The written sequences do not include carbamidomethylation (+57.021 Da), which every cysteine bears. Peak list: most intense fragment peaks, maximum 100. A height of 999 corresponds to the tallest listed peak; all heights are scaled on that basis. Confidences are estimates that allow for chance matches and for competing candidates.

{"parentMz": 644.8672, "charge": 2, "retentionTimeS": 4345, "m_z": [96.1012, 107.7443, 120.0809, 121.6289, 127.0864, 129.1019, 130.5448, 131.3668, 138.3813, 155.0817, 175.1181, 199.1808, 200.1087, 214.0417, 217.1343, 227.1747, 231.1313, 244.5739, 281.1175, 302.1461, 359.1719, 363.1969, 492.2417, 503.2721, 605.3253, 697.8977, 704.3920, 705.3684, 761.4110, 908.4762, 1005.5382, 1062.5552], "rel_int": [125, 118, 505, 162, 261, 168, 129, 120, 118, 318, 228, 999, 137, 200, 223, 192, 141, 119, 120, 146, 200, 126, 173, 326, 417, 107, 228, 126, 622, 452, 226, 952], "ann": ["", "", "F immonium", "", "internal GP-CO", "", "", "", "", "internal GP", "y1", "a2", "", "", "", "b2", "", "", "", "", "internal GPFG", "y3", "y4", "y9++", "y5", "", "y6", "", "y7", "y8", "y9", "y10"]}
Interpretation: LIGPFGVLESTR
Confidence: confident
Calculated mass: 1287.7187 Da | Precursor mass error: +0.9 ppm | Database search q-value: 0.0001 | Protein match: ACT domain-containing protein (ASPBRDRAFT_44276, A0A1L9UI57) | Location: 277-288 | Taxon: Aspergillus brasiliensis | Order taken from the database: S10-T11

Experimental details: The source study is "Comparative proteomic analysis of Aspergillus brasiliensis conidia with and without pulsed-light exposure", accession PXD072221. The sample was prepared from Aspergillus brasiliensis CBS 101740. Proteins briefly migrated in SDS-PAGE, excised as a single band, cysteines alkylated, trypsin digested; label-free LC-MS/MS on a Q Exactive HF. Sample details: strain: CBS 101740; material: conidia; treatment: untreated control; dose: 0 J/cm2. Peptides were generated by digestion with trypsin. Instrument for these spectra: Q Exactive HF.